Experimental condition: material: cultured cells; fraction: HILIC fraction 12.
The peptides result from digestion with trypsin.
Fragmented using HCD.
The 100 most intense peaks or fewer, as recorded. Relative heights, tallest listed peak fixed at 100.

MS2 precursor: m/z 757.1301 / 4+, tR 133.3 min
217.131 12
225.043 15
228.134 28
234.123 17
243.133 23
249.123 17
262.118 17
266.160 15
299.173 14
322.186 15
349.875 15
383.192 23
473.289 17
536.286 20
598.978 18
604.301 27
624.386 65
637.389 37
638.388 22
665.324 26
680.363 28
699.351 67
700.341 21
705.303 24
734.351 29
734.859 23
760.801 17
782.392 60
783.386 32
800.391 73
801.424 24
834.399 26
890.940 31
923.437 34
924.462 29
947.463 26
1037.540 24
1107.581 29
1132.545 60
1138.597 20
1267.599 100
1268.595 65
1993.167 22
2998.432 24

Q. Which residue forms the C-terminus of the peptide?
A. Lysine, symbol K.

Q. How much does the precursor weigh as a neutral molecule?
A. First m/z − 1.00728, then × 4: 3024.491 Da.

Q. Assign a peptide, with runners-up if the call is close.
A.
  LHADVYTFNALIEATVC[Carbamidomethyl]AINEKFEEK | secure, 99%

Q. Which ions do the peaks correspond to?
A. 228.134 = int IN | 234.123 = int FN-CO | 243.133 = int IE | 249.123 = int TF | 262.118 = int FN | 299.173 = int NAL | 322.186 = b3 | 536.286 = b5 | 680.363 = y5 | 699.351 = b6 | 734.351 = y12++ | 734.859 = y12++ 13C | 782.392 = b7-H2O | 800.391 = b7 | 834.399 = y14++ | 890.940 = y15++ | 923.437 = y7 | 947.463 = b8 | 1107.581 = y9 | 1132.545 = b10 | 1267.599 = y10 | 1268.595 = y10 13C